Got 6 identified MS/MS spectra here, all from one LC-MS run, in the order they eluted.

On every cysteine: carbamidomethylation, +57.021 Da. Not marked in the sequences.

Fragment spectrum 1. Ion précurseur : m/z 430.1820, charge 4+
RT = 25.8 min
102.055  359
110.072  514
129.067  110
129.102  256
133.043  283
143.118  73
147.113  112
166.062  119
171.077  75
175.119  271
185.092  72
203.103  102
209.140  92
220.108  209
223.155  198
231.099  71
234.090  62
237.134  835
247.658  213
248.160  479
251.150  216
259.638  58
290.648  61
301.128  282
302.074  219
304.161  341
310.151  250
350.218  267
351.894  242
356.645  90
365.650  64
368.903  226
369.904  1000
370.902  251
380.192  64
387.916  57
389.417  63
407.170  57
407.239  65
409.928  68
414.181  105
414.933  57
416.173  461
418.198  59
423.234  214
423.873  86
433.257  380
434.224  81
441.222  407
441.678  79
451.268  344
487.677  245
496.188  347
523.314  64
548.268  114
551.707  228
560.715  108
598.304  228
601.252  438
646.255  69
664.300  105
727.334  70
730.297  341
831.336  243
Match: VHITM(+15.99)ECTECHER
P(correct): 0.99
Close rivals: -
Matched intensity: 60%
Protein: Large ribosomal subunit protein bL33 (rpmG, A0A3Q8CXT4)
Marked peaks: 102.055 Imm-E | 110.072 Imm-H | 133.043 Imm-C(cam) | 175.119 y1 | 203.103 int(TE-CO) | 209.140 a2 | 223.155 int(HI-CO) | 231.099 int(TE) | 237.134 b2 | 251.150 int(HI) | 290.648 b5-H2O^2+ | 301.128 y4^2+ | 304.161 y2 | 350.218 b3 | 356.645 y5-H2O^2+ | 365.650 y5^2+ | 407.170 y6-H2O^2+ | 414.181 precursor-CH4SO^4+ | 416.173 y6^2+ | 433.257 b4-H2O | 441.222 y3 | 451.268 b4 | 487.677 y7-NH3^2+ | 496.188 y7^2+ | 551.707 y8-H2O^2+ | 560.715 y8^2+ | 598.304 b5 | 601.252 y4 | 727.334 b6 | 730.297 y5 | 831.336 y6

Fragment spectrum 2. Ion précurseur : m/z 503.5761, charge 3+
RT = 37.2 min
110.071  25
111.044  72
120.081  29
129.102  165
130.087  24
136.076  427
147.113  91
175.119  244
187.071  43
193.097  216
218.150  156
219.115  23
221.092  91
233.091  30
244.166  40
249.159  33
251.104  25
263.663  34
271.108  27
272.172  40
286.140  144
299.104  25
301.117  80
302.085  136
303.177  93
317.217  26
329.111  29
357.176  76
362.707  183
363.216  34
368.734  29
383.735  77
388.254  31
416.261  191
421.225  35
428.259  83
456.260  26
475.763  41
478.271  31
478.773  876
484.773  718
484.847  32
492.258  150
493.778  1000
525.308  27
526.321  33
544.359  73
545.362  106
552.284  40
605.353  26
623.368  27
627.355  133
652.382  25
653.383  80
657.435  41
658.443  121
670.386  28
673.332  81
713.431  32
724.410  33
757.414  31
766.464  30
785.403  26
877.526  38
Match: YDQTHASTLAVM(+15.99)R
P(correct): 0.90
Close rivals: -
Matched intensity: 16%
Protein: UTP--glucose-1-phosphate uridylyltransferase (BSQ49_08840, A0A3Q8CXX7)
Marked peaks: 110.071 Imm-H | 136.076 Imm-Y | 175.119 y1 | 251.104 a2 | 303.177 y5^2+ | 421.225 y3 | 492.258 y4 | 605.353 y5 | 673.332 y12^2+

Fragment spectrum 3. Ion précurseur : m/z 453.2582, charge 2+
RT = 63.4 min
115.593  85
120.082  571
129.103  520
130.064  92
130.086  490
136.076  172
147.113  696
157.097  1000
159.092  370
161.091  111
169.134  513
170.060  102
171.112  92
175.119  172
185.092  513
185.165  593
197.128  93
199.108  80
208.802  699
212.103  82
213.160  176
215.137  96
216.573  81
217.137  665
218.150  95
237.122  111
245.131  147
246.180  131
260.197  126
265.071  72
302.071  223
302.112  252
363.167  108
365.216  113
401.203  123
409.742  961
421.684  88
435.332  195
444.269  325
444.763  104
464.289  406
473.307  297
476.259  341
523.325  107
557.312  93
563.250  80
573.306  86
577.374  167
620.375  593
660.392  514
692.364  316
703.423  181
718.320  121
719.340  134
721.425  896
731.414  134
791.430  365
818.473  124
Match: SPTFNLVK
P(correct): 0.99
Close rivals: -
Matched intensity: 43%
Protein: tRNA threonylcarbamoyladenosine biosynthesis protein TsaE (BSQ49_03230, A0A3Q8CLH8)
Marked peaks: 120.082 Imm-F | 129.103 y1-H2O | 130.086 y1-NH3 | 147.113 y1 | 157.097 a2 | 185.092 b2 | 246.180 y2 | 363.167 int(TFN) | 409.742 y7^2+ | 473.307 y4 | 573.306 int(PTFNL) | 620.375 y5 | 721.425 y6 | 818.473 y7

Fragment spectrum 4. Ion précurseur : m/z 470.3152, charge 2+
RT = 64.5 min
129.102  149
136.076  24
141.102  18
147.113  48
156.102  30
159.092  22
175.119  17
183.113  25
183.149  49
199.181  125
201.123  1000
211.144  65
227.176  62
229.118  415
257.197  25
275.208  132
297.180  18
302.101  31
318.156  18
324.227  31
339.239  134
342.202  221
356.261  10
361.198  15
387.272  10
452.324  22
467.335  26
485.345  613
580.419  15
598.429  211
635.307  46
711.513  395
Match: DILIPIKK
P(correct): 0.99
Close rivals: -
Matched intensity: 93%
Protein: Phenazine biosynthesis protein PhzF (BSQ49_05750, A0A3S6QP23)
Marked peaks: 129.102 y1-H2O | 147.113 y1 | 183.149 int(IP-CO) | 199.181 int(IL-CO) | 201.123 a2 | 211.144 int(IP) | 227.176 int(IL) | 229.118 b2 | 257.197 y2-H2O | 275.208 y2 | 324.227 int(LIP) | 339.239 int(PIK) | 342.202 b3 | 356.261 y6^2+ | 452.324 int(IPIK) | 467.335 y4-H2O | 485.345 y4 | 598.429 y5 | 711.513 y6

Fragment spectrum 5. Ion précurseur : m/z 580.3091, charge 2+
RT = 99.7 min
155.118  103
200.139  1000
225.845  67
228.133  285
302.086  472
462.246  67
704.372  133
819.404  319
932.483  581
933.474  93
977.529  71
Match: NIIDELTWR
P(correct): 0.99
Close rivals: -
Matched intensity: 75%
Protein: Tyrosine--tRNA ligase (tyrS, A0A3S6QMR2)
Marked peaks: 200.139 a2 | 228.133 b2 | 462.246 y3 | 704.372 y5 | 819.404 y6 | 932.483 y7

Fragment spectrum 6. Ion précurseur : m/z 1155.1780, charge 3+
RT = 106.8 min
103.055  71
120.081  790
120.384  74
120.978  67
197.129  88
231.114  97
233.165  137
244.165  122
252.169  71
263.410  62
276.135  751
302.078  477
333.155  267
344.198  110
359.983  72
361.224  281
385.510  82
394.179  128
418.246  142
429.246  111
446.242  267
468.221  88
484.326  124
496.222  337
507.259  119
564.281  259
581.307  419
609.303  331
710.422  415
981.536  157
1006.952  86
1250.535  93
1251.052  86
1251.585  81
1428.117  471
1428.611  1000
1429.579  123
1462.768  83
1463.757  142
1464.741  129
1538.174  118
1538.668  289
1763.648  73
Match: AGFIGYPEEWWDYRDSEMDDYQPLAANPK
P(correct): 0.90
Close rivals: -
Matched intensity: 58%
Protein: D-alanyl-D-alanine dipeptidase (BSQ49_03245, A0A3Q8CSH4)
Marked peaks: 120.081 Imm-F | 244.165 y2 | 276.135 b3 | 418.246 a5 | 429.246 y4 | 446.242 b5 | 581.307 a6 | 609.303 b6 | 710.422 y7 | 1006.952 y17^2+ | 1250.535 y20^2+ | 1428.117 y23^2+ | 1428.611 y23^2+ M+1 | 1538.174 y25^2+ | 1538.668 y25^2+ M+1

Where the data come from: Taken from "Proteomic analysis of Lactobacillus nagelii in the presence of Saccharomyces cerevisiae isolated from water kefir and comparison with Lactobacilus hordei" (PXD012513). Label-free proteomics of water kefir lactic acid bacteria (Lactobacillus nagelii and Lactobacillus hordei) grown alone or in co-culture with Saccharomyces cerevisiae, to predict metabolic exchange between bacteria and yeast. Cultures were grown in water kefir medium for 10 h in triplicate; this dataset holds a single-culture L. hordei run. Conditions of this sample: organism: Liquorilactobacillus hordei; strain: TMW 1.1822; material: whole culture cells; treatment: none (single culture); time: 10 hour; medium: water kefir medium. The protease used was trypsin. Tandem mass spectra were obtained on Q Exactive HF by means of HCD fragmentation.